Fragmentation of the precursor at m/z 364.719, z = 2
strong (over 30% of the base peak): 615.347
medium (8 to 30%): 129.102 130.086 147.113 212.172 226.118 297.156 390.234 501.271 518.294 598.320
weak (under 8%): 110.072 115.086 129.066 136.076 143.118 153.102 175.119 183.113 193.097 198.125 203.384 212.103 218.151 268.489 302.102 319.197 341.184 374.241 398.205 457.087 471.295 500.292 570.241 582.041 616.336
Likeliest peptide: IPQATAK
Certainty: near certain
Theoretical neutral mass: 727.4228 Da
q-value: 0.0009
Source protein: Redox-sensing transcriptional repressor Rex (rex, O05521)
Location: 8-14
Protein's organism: Bacillus subtilis
Neutral mass: 727.423 Da
Residues the ladder does not order: none
Matched peaks: [(129.102, "y1-H2O"), (130.086, "y1-NH3"), (147.113, "y1"), (198.125, "internal PQ-CO"), (218.151, "y2"), (226.118, "internal PQ"), (297.156, "internal PQA"), (319.197, "y3"), (390.234, "y4"), (398.205, "internal PQAT"), (500.292, "y5-H2O"), (501.271, "y5-NH3"), (518.294, "y5"), (598.320, "y6-NH3"), (615.347, "y6")]

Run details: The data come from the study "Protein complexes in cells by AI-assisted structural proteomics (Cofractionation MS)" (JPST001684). The sample was obtained from Bacillus subtilis subsp. subtilis str. 168. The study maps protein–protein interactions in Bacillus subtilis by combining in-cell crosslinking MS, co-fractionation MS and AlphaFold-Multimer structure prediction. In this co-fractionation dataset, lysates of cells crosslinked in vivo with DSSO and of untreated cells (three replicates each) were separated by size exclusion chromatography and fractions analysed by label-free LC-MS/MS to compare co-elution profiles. Experimental condition: strain: 168. The protease used was trypsin. The peptides were measured on Q Exactive.